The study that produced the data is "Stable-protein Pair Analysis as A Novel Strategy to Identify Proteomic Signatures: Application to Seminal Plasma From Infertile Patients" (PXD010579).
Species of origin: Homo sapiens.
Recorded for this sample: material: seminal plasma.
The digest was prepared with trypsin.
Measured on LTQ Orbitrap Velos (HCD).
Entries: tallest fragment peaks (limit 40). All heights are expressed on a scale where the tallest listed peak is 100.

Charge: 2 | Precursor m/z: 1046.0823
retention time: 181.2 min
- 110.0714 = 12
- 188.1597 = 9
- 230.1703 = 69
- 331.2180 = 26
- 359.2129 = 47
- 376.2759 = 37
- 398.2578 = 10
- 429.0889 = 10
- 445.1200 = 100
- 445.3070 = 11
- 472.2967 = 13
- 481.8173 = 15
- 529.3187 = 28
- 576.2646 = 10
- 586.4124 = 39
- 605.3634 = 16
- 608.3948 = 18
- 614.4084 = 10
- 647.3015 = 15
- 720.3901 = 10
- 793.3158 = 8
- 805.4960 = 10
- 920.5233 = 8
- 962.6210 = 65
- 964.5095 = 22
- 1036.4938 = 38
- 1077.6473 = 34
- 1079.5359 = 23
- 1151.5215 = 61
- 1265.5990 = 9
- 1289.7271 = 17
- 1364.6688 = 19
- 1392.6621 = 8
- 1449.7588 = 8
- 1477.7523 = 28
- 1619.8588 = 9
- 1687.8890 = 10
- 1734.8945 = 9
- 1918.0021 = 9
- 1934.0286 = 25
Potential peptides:
* (+229.16)-ELGIC(+57.02)PDDAAVIPIK(+229.16) with a sodium ion in place of a proton (+21.982 Da) (unlocalised) - 0.90
Source protein: Prolactin-inducible protein (PIP, P12273)
Protein positions: 119-133
Measured neutral mass: 2090.150 Da
Marked peaks: cleaved tag (230.1703), a1 (331.2180), b1 (359.2129), y1 (376.2759), b2 (472.2967), b3 (529.3187), y3 (586.4124), y8 (1077.6473), b8 (1151.5215), y10 (1289.7271), a11 (1364.6688), b11 (1392.6621), y11 (1449.7588), y13 (1619.8588)